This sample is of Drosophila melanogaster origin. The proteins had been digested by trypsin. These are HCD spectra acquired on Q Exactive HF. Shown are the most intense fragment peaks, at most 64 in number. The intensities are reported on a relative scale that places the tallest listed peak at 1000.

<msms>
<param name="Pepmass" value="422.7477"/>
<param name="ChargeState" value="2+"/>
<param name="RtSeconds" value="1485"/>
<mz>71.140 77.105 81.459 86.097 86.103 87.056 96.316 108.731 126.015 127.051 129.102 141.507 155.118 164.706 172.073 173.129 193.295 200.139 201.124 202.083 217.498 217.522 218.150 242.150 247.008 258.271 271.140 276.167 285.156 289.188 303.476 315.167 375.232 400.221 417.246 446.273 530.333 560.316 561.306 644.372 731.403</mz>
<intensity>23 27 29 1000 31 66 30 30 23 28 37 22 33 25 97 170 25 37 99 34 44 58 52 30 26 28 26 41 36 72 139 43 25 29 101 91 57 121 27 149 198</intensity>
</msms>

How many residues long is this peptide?
8 residues in total.

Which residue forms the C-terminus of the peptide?
Lysine, i.e. K.

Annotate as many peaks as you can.
ion	m/z
Imm-L/I	86.097
Imm-N	87.056
y1-H2O	129.102
a2	173.129
y2-H2O	200.139
b2	201.124
int(SN)	202.083
y2	218.150
int(IQ)	242.150
int(QAA)	271.140
y3	289.188
b3	315.167
y4-NH3	400.221
y4	417.246
y5	530.333
y6	644.372
y7	731.403

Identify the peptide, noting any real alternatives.
LSNIQAAK
Match confidence: almost certain, 99%

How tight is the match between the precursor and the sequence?
-0.7 ppm, based on a calculated m/z of 422.7480.